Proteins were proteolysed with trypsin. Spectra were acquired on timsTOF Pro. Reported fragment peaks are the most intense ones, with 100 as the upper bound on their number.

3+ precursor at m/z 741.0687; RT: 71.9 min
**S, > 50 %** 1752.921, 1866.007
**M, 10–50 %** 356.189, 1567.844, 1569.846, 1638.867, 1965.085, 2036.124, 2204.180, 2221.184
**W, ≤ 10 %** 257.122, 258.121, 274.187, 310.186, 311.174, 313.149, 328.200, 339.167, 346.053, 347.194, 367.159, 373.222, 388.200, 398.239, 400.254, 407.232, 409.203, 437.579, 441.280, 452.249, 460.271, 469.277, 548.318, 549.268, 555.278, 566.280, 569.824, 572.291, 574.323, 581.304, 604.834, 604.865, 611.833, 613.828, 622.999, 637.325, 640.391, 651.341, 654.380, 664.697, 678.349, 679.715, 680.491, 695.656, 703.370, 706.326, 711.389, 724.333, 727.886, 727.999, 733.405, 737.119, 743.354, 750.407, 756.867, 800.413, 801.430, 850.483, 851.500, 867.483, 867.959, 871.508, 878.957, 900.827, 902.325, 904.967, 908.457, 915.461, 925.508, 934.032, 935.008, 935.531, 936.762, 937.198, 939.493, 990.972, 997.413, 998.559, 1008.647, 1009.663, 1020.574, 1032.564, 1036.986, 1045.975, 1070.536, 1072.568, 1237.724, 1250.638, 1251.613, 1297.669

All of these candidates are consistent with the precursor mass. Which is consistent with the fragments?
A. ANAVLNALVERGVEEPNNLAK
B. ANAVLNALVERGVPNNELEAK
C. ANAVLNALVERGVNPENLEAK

C fits best.

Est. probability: 99%
Peak identities: 257.122 -> b3, 328.200 -> a4, 339.167 -> b4-NH3, 347.194 -> y3, 356.189 -> b4, 398.239 -> NAVL internal, 441.280 -> a5, 452.249 -> b5-NH3, 460.271 -> y4, 469.277 -> b5, 574.323 -> y5, 604.834 -> b12++, 613.828 -> y11++, 637.325 -> b7-NH3, 654.380 -> b13++, 678.349 -> y12++, 703.370 -> y6, 711.389 -> b14++, 727.886 -> y13++, 750.407 -> b8-NH3, 800.413 -> y7, 867.959 -> y16-H2O++, 1070.536 -> y10, 1567.844 -> y14, 1638.867 -> y15, 1752.921 -> y16, 1866.007 -> y17, 1965.085 -> y18, 2036.124 -> y19, 2221.184 -> parent